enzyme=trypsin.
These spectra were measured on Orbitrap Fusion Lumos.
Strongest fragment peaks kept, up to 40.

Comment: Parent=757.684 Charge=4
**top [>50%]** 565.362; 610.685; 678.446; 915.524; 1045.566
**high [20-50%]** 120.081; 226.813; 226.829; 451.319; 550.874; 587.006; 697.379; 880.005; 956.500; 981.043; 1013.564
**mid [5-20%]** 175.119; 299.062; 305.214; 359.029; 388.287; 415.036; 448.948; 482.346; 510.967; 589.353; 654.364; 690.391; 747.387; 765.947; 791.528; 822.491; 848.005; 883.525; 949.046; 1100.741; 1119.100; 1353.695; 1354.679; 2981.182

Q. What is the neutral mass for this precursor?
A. The calculation (m/z − 1.00728) × 4 returns 3026.707 Da.

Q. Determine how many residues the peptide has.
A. Peptide length = 18 residues.

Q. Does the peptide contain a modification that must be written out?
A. Yes. Mods: a TMTpro tag on the N-terminus, a TMTpro tag on K1, oxidation on M6 and a TMTpro tag on K18.

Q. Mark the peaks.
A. 451.319 [y1]; 565.362 [y2]; 678.446 [y3]; 791.528 [y4]; 482.346 [b3^2+]; 1100.741 [b4]; 550.874 [b4^2+]; 448.948 [b6^3+]; 765.947 [b8^2+]; 510.967 [b8^3+]; 822.491 [b9^2+]; 880.005 [b10^2+]; 587.006 [b10^3+]; 915.524 [b11^2+]; 610.685 [b11^3+]; 981.043 [b12^2+]; 654.364 [b12^3+]; 1045.566 [b13^2+]; 697.379 [b13^3+]; 1119.100 [b14^2+]; 120.081 [Imm-F]; 305.214 [cleaved tag]

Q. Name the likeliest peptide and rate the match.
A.
* [TMTpro]-K[TMTpro]IIHPM[Oxidation]GEIDAMEFLINK[TMTpro] (prob. 99%)

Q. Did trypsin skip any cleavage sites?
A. 1 left uncut: after K1.

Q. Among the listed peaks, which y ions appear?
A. y1, y2, y3 and y4.

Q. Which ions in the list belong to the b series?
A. b3, b4, b6, b8, b9, b10, b11, b12, b13 and b14.

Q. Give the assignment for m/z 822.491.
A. m/z 822.491 is identified as b9^2+, representing the first 9 residues (KIIHPMGEI), charge 2+.